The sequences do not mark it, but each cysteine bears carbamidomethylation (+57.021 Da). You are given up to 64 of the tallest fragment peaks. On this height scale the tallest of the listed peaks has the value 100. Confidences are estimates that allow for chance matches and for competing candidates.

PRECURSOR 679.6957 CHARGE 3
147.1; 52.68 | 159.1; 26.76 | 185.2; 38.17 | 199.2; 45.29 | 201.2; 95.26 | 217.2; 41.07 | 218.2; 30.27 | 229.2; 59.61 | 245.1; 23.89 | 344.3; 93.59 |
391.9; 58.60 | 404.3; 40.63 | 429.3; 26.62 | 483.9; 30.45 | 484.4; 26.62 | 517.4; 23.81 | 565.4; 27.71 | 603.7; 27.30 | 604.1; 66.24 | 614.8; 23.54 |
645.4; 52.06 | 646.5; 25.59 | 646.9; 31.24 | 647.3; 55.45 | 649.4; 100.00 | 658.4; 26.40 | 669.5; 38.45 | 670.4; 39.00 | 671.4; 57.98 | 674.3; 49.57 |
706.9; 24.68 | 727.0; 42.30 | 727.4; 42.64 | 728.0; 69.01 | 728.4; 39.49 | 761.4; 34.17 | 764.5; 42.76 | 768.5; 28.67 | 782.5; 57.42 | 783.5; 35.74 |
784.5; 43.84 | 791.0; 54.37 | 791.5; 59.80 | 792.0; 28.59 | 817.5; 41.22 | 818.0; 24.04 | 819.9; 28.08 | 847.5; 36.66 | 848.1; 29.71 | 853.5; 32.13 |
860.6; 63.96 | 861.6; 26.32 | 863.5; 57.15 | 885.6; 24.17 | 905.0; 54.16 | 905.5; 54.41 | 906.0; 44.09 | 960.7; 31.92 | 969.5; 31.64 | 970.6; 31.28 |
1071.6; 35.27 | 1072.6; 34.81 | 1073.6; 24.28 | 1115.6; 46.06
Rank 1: VEDIKIEEDLAHQIWAK
P(correct): 0.99
Lower-ranked matches: none
Chemical formula: C92H145N23O29; Backbone bonds with an ion: 14 of 16; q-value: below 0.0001; Protein: Large ribosomal subunit protein eL31 (rpl31e, A9A1I0); Residues: 42-58; Organism: Nitrosopumilus maritimus
Labelled peaks:
201.2 → a2+
344.3 → b3+
229.2 → b2+
782.5 → y6+
791.0 → y13++
905.0 → y15++
147.1 → y1+
645.4 → y5+
764.5 → y6-H2O+
727.0 → y12++
817.5 → b14++
404.3 → y3+
670.4 → y11++
847.5 → y14++
783.5 → y6+ 13C
1071.6 → b9+
853.5 → y7+
969.5 → y16++
483.9 → y8++
218.2 → y2+
565.4 → y14+++
603.7 → y15+++
159.1 → W immonium
429.3 → a4+
646.5 → y5+ 13C
517.4 → y4+

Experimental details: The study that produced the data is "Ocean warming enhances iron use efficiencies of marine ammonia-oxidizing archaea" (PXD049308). Species sampled: Nitrosopumilus maritimus SCM1. Experimental condition: strain: SCM1; material: whole cells; medium: trace metal clean medium with 1 mM ammonia. Enzymatic digestion was performed using trypsin. Data were collected on Orbitrap Fusion. Fragment masses are of low resolution, good to about 0.5 m/z.